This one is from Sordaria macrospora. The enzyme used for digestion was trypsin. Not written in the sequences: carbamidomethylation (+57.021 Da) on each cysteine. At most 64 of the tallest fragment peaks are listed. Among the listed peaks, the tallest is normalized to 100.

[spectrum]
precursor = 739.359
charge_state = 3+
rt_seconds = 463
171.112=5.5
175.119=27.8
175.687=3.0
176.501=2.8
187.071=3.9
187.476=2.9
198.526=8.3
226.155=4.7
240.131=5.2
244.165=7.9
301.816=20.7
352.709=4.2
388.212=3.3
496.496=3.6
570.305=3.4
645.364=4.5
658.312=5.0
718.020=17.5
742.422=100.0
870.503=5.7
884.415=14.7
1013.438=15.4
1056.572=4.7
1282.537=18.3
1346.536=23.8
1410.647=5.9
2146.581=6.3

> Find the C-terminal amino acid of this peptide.
Arginine (R).

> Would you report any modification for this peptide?
Reportable modification: yes; oxidation on M10.

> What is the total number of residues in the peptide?
19 amino acid residues.

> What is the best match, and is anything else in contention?
AVDDRTPEEM(ox)GEKPLKNDR
Confidence: high

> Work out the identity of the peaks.
171.11 [b2+] | 175.12 [y1+] | 187.07 [int GE] | 226.16 [int KP] | 645.36 [y5+] | 658.31 [b6+] | 718.02 [parent-CH4SO+++] | 742.42 [y6+] | 870.50 [y7+] | 884.42 [b8+] | 1013.44 [b9+] | 1056.57 [y9+] | 1346.54 [b12+] | 1410.65 [b13-CH4SO+]